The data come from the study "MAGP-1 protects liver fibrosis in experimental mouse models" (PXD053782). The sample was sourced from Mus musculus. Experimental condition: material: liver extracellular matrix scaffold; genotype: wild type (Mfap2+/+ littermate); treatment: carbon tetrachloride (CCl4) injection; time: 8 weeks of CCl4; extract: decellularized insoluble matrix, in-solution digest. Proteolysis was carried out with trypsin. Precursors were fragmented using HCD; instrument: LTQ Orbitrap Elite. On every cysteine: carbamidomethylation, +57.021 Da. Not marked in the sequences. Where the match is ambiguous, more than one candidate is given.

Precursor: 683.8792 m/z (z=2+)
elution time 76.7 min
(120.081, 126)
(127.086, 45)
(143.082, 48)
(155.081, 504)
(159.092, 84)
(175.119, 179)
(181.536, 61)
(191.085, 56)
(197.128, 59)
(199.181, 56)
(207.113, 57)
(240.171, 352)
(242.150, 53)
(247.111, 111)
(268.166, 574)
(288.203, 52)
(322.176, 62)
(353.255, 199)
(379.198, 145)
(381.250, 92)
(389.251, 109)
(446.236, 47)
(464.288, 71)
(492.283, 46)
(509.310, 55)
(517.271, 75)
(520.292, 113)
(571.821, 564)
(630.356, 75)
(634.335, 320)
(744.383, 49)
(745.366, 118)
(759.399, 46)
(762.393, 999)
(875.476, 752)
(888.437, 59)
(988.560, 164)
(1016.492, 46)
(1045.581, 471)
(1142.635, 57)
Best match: (pyro)-QIPGLIQNMTIR 99%
Mods: cyclisation to pyroglutamate on the N-terminus; Theoretical neutral mass: 1365.7439 Da; Precursor error: -0.0 ppm; Protein match: Extracellular matrix protein 1 (Ecm1, Q61508); Organism: Mus musculus
Peak annotations:
(120.081, 126) ?
(127.086, 45) internal PG-CO
(143.082, 48) ?
(155.081, 504) internal PG
(159.092, 84) ?
(175.119, 179) y1
(181.536, 61) ?
(191.085, 56) ?
(197.128, 59) a2
(199.181, 56) ?
(207.113, 57) b2-H2O
(240.171, 352) ?
(242.150, 53) internal IQ
(247.111, 111) ?
(268.166, 574) internal IPG
(288.203, 52) y2
(322.176, 62) b3
(353.255, 199) ?
(379.198, 145) b4
(381.250, 92) internal IPGL
(389.251, 109) y3
(446.236, 47) ?
(464.288, 71) a5
(492.283, 46) b5
(509.310, 55) internal PGLIQ
(517.271, 75) ?
(520.292, 113) y4
(571.821, 564) y10++
(630.356, 75) ?
(634.335, 320) y5
(744.383, 49) y6-H2O
(745.366, 118) y6-NH3
(759.399, 46) ?
(762.393, 999) y6
(875.476, 752) y7
(888.437, 59) ?
(988.560, 164) y8
(1016.492, 46) ?
(1045.581, 471) y9
(1142.635, 57) y10